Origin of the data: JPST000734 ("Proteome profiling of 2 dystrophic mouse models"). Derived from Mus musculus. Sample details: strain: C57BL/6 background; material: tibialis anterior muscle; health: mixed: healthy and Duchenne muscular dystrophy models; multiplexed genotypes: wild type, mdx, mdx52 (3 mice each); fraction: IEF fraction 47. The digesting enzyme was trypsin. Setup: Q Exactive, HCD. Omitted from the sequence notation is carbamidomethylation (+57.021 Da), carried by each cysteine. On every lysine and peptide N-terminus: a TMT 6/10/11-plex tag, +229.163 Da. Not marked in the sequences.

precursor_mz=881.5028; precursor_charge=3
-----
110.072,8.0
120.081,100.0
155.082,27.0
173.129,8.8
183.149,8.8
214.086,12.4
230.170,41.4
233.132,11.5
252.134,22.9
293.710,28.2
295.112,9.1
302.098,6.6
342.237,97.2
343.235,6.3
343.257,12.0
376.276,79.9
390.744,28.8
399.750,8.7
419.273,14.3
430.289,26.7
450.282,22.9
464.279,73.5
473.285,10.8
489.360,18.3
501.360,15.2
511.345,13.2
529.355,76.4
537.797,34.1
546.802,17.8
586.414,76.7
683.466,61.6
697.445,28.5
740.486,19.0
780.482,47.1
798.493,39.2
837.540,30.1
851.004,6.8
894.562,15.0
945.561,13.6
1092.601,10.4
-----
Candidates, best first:
1. LSVPATFM(+15.99)LVSLDEGPGPPIK: confident, 99%
Monoisotopic mass: 2641.4807 Da | Precursor error: +2.2 ppm | Explained intensity: 78% | Bond coverage: 14 of 20 | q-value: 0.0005 | Protein match: Ubiquitin carboxyl-terminal hydrolase 9X (Usp9x, P70398) | Position in protein: 2199-2219 | Organism: Mus musculus | Observed mass: 2641.487 Da | Order not fixed by the main ion series: P4-A5, L9-E14
Fragment matches:
-----
110.072,8.0 <?>
120.081,100.0 <immonium F>
155.082,27.0 <internal GP>
173.129,8.8 <?>
183.149,8.8 <?>
214.086,12.4 <?>
230.170,41.4 <tag ion>
233.132,11.5 <?>
252.134,22.9 <internal PGP>
293.710,28.2 <y3^2>
295.112,9.1 <internal FM(+15.99)>
302.098,6.6 <internal DEG>
342.237,97.2 <y4^2>
343.235,6.3 <?>
343.257,12.0 <b1>
376.276,79.9 <y1>
390.744,28.8 <?>
399.750,8.7 <?>
419.273,14.3 <y6^2>
430.289,26.7 <b2>
450.282,22.9 <?>
464.279,73.5 <?>
473.285,10.8 <?>
489.360,18.3 <y2>
501.360,15.2 <a3>
511.345,13.2 <b3-H2O>
529.355,76.4 <b3>
537.797,34.1 <?>
546.802,17.8 <?>
586.414,76.7 <y3>
683.466,61.6 <y4>
697.445,28.5 <b5>
740.486,19.0 <y5>
780.482,47.1 <b6-H2O>
798.493,39.2 <b6>
837.540,30.1 <y6>
851.004,6.8 <?>
894.562,15.0 <y7>
945.561,13.6 <b7>
1092.601,10.4 <b8>
-----